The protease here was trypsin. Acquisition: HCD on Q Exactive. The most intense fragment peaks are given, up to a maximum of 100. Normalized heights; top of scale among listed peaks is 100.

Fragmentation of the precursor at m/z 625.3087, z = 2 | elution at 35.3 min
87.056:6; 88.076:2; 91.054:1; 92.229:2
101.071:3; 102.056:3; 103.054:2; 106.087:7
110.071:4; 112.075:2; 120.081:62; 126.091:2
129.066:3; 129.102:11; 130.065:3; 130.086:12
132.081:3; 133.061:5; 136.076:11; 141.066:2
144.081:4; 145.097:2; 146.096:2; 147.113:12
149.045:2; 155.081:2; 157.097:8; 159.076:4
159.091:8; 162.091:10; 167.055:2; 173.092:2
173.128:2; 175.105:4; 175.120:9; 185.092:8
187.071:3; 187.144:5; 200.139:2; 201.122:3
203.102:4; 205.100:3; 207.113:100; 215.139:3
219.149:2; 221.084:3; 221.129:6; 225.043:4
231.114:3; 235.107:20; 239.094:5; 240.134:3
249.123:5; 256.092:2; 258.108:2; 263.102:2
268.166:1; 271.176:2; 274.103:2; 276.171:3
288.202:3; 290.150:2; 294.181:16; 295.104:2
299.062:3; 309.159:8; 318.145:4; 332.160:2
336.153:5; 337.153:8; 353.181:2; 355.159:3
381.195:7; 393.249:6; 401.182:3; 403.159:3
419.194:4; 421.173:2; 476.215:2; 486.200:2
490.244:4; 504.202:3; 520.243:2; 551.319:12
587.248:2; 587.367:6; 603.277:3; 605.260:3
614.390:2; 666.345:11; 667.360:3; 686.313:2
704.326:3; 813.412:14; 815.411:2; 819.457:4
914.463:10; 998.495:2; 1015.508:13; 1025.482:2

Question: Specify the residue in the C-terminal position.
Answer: K, that is, lysine.

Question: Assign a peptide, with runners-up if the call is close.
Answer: SFTTFDGTVFK (very strong)

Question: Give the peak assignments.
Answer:
120.081 → imm F
129.102 → y1-H2O
130.086 → y1-NH3
141.066 → internal GT-H2O
147.113 → y1
159.076 → internal GT
173.128 → internal TV-CO
185.092 → internal TT-H2O
201.122 → internal TV
203.102 → internal TT
207.113 → a2
221.129 → internal FT-CO
231.114 → internal FT-H2O
235.107 → b2
249.123 → internal FT
256.092 → internal DGT-H2O
263.102 → internal FD
274.103 → internal DGT
276.171 → y2-H2O
294.181 → y2
318.145 → b3-H2O
336.153 → b3
393.249 → y3
419.194 → b4-H2O
421.173 → internal TFDG
551.319 → y5
666.345 → y6
813.412 → y7
914.463 → y8
1015.508 → y9